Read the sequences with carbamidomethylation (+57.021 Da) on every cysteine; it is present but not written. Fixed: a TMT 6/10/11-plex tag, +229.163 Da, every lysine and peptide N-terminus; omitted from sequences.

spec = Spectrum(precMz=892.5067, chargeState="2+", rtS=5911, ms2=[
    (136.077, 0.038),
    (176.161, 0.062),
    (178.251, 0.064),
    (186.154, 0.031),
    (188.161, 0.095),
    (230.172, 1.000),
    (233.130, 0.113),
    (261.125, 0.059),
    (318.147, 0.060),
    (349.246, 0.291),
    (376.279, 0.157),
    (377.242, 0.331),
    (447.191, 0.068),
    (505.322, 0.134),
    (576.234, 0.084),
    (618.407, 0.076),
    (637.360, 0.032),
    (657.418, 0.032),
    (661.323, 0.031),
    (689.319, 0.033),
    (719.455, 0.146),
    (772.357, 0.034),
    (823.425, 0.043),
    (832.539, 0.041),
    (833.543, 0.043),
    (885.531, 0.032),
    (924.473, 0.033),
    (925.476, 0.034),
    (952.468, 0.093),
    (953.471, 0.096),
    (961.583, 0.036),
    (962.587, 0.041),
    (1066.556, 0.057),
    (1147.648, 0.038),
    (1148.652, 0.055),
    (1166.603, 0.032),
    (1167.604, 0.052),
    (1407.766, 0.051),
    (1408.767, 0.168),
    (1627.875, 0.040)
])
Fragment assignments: Imm-Y = 136.077, tag ion = 230.172, PYG internal = 318.147, a_1 = 349.246, y_1 = 376.279, b_1 = 377.242, PYGE internal = 447.191, y_2 = 505.322, PYGEE internal = 576.234, y_3 = 618.407, b_3 = 637.360, PYGEEI internal = 689.319, y_4 = 719.455, b_5 = 823.425, y_5 = 832.539, y_5 isotope = 833.543, a_6 = 924.473, a_6 isotope = 925.476, b_6 = 952.468, b_6 isotope = 953.471, y_6 = 961.583, y_6 isotope = 962.587, y_8 = 1147.648, b_8 = 1166.603, y_10 = 1407.766
Sequences that fit:
- FPYGEEITIEK (secure)
Calculated mass: 1782.9809 Da
Precursor error: +10.0 ppm
Share of listed intensity explained: 77%
Bond coverage: 8 of 10
Protein: ExsB family protein (Dhaf_1385, B8G2C3)
Protein positions: 178-188
Species: Desulfitobacterium hafniense
Observed mass: 1782.999 Da

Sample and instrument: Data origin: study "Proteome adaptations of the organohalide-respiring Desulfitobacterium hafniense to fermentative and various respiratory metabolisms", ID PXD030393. The biological material was derived from Desulfitobacterium hafniense DCB-2. Sample details: strain: DCB-2; material: cells; extract: OFF-Gel peptide fraction; fraction: 01. Digestion of the proteins employed trypsin. Fragmentation by HCD; spectra measured on Orbitrap Fusion Lumos.